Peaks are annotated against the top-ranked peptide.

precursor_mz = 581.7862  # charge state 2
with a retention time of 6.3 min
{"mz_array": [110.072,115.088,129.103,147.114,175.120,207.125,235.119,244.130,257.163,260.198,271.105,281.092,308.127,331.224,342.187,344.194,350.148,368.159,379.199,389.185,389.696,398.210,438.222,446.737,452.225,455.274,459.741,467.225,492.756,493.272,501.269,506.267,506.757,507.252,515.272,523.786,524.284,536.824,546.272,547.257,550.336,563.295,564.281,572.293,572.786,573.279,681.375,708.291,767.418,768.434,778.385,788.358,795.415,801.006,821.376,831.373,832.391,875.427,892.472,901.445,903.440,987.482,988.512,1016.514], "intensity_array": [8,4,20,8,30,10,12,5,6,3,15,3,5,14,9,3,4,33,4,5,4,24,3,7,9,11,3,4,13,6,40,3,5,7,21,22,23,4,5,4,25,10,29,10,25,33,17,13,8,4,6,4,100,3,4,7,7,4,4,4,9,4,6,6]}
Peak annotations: y2 +HD 271.11; y3 +P 368.16; y6 +PEN 708.29; y7 +I 821.38; y10++ +GGR 546.27; b4 342.19; b5 +I 455.27; b7 +PE 681.38; b8 +N 795.42; b8++ 398.21; b9 +P 892.47; b9++ 446.74; b10++ +H 515.27; y3-H2O 350.15; b8-NH3 778.39; b8-NH3++ 389.70; b9-NH3 875.43; b9-NH3++ 438.22; b10-H2O++ 506.27; b10-NH3++ 506.76; a8 767.42; parent-H2O++ 572.79; parent-NH3++ 573.28; int(PH-CO) 207.13; int(PH) 235.12; immonium H 110.07
Matches: {"AGGRIPENPHD": 0.99}
Modified residues: none; Explained intensity: 51%; Bonds covered: 7 of 10; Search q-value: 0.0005; Organism: Acididesulfobacillus acetoxydans; Precursor neutral mass: 1161.558 Da; Cleavage: one end was not made by the enzyme

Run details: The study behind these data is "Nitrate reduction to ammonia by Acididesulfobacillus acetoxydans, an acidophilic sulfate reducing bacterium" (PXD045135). The analysed material came from Acididesulfobacillus acetoxydans. Digestion enzyme: trypsin. The peptide ions were fragmented by HCD; the mass spectrometer was Orbitrap Exploris 480.